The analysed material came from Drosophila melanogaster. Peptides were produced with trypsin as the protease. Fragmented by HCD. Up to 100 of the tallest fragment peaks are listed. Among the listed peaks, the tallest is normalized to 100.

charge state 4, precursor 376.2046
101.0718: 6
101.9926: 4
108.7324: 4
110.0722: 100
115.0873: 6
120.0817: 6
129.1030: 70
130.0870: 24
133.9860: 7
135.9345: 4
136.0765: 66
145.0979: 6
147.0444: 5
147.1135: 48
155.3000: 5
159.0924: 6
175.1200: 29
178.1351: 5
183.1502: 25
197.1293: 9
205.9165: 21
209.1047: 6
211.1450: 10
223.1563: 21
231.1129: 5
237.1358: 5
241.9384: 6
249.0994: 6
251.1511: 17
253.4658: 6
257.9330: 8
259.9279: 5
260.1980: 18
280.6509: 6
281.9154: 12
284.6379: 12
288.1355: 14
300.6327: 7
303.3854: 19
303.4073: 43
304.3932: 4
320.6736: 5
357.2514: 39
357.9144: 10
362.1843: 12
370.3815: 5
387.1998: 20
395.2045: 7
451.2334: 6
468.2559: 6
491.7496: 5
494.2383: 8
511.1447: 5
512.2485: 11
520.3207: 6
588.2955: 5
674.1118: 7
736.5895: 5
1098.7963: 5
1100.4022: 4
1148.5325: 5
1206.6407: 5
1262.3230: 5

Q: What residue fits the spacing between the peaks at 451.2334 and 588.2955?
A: A gap of 137.0621 fits histidine (H), residue mass 137.0589.

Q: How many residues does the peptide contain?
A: The peptide has 12 residues.

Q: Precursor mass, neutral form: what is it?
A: The m/z less the proton mass (1.00728), all multiplied by 4, is 1500.789 Da.

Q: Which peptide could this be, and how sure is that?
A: HIEAHKEHYPLK
How sure: 99%
Could also be: none close

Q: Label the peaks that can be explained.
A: 147.1135 = y1, 260.1980 = y2, 357.2514 = y3, 520.3207 = y4, 251.1511 = b2, 451.2334 = b4, 588.2955 = b5, 491.7496 = b8(2+), 129.1030 = y1-H2O, 130.0870 = y1-NH3, 320.6736 = y5-NH3(2+), 362.1843 = b3-H2O, 223.1563 = a2, 183.1502 = internal-PL-CO, 209.1047 = internal-AH, 211.1450 = internal-PL, 395.2045 = internal-HKE, 110.0722 = imm H, 136.0765 = imm Y

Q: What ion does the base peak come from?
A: m/z 110.0722 is identified as imm H, representing the immonium ion of histidine.

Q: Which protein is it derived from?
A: 2-oxoisovalerate dehydrogenase subunit alpha (Bckdha, Q9VHB8), residues 424 to 435.